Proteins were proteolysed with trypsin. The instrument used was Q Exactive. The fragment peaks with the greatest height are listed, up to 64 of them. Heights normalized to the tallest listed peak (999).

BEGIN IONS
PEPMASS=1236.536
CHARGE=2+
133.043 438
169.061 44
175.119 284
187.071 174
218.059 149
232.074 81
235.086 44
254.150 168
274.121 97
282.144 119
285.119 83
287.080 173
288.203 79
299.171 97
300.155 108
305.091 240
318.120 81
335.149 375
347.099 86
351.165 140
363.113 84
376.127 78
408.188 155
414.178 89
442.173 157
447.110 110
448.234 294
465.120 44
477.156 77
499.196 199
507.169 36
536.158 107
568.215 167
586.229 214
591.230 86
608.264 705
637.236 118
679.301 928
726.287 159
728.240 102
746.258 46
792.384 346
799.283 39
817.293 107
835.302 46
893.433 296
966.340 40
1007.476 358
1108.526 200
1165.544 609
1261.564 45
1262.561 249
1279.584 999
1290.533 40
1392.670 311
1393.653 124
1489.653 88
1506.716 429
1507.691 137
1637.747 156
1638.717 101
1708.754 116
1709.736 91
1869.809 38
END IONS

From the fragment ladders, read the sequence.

The precursor is at m/z 1236.536, its charge is 2+, and its neutral mass is 2471.057 Da.

Take water plus a proton (19.018) as the start and read the y series from the C-terminus:
y1 175.119: +156.101 = R
y2 335.149: +160.030 = C(+57.02)
y3 448.234: +113.085 = L/I
y4 608.264: +160.030 = C(+57.02)
y5 679.301: +71.037 = A
y6 792.384: +113.083 = L/I
y7 893.433: +101.049 = T
y8 1007.476: +114.043 = N
y9 1108.526: +101.050 = T
y10 1165.544: +57.018 = G
y11 1279.584: +114.040 = N
y12 1392.670: +113.086 = L/I
y13 1506.716: +114.046 = N
y14 1637.747: +131.031 = M
Remaining mass between the last y ion and MH+: 834.32 = a gap (residues unknown)

Stepping through the b ions from the N-terminus, beginning from a proton (1.007):
b? 187.071: +186.064 = a gap that could be W, or A + D, or E + G
b? 300.155: +113.084 = L/I
b? 835.302: +535.147 = a gap (residues unknown)
b? 966.340: +131.038 = M

From these steps alone: [186.064 Da]L[535.147 Da]MNLNGTNTLAC(+57.02)LC(+57.02)R. I and L are not distinguished.

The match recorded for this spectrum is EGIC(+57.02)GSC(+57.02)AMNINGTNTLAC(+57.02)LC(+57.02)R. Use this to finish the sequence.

- EG: calculated 186.064, observed 186.064
- C(+57.02)GSC(+57.02)A: calculated 535.152, observed 535.147
The whole peptide comes to 2471.048 Da, against 2471.057 measured.

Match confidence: 0.99
Matched peaks: y1+ at 175.12, y2+ at 335.15, y3+ at 448.23, y4+ at 608.26, y5+ at 679.30, y6+ at 792.38, y7+ at 893.43, y8+ at 1007.48, y9+ at 1108.53, y10+ at 1165.54, y11+ at 1279.58, y12+ at 1392.67, y13+ at 1506.72, y14+ at 1637.75, b2+ at 187.07, b3+ at 300.16, b8+ at 835.30, b9+ at 966.34, y2-NH3+ at 318.12, y11-NH3+ at 1262.56, b2-H2O+ at 169.06, b3-H2O+ at 282.14, b4-H2O+ at 442.17, b5-H2O+ at 499.20, b6-H2O+ at 586.23, b7-H2O+ at 746.26, b8-H2O+ at 817.29, internal C(+57.02)G at 218.06, internal C(+57.02)A at 232.07, internal IC(+57.02) at 274.12, internal C(+57.02)GS-H2O at 287.08, internal C(+57.02)GS at 305.09, internal C(+57.02)AM at 363.11, internal GSC(+57.02)A at 376.13, internal C(+57.02)GSC(+57.02) at 465.12, internal C(+57.02)AMN at 477.16, immonium C(cam) at 133.04